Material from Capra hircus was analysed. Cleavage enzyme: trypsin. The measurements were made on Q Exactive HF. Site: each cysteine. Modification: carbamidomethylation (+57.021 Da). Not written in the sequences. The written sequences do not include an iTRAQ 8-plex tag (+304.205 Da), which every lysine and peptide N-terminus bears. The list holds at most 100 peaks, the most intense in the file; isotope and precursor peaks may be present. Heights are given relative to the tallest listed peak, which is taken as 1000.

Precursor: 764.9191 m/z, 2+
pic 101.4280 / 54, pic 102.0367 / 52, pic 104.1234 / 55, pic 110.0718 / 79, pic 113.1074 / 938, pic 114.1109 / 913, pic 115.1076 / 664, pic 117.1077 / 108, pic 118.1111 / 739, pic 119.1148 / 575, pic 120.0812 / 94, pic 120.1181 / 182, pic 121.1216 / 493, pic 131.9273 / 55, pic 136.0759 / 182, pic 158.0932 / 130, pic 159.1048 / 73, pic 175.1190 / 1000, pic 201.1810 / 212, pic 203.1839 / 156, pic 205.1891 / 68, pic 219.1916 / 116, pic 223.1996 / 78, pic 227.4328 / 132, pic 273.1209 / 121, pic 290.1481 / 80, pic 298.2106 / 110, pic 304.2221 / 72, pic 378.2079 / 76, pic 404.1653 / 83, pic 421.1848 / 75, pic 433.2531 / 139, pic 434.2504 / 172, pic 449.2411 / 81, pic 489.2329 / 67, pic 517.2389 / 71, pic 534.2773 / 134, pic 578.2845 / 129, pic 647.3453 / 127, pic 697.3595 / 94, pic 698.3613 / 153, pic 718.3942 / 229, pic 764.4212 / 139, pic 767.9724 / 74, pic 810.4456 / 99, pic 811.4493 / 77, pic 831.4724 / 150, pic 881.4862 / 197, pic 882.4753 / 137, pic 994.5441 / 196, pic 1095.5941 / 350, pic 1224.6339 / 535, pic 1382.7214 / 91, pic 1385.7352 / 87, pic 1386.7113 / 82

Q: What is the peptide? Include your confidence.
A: ETYLAILMDR (high, 99%)

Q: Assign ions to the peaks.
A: 175.1190 [y1+]; 113.1074 [reporter]; 114.1109 [reporter]; 118.1111 [reporter]; 115.1076 [reporter]; 119.1148 [reporter]; 121.1216 [reporter]; 1095.5941 [y9+]; 718.3942 [y6+]; 994.5441 [y8+]; 136.0759 [Imm-Y]; 120.1181 [reporter]; 434.2504 [b1+]; 698.3613 [b3+]; 831.4724 [y7+]; 882.4753 [b5+]; 534.2773 [y4+]; 158.0932 [y1-NH3+]; 647.3453 [y5+]; 273.1209 [y2-NH3+]; 298.2106 [int(LAI)]; 117.1077 [reporter]; 404.1653 [y3-NH3+]; 449.2411 [int(TYLA)]; 290.1481 [y2+]; 421.1848 [y3+]; 517.2389 [y4-NH3+]

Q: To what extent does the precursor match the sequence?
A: Expected m/z 764.9210; deviation -2.4 ppm.

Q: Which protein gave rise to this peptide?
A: Succinate--CoA ligase [GDP-forming] subunit beta, mitochondrial (SUCLG2, A0A8C2PFA7), residues 151 to 160; it is shared, with other genes numbering 1.

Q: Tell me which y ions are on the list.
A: y1, y2, y3, y4, y5, y6, y7, y8 and y9.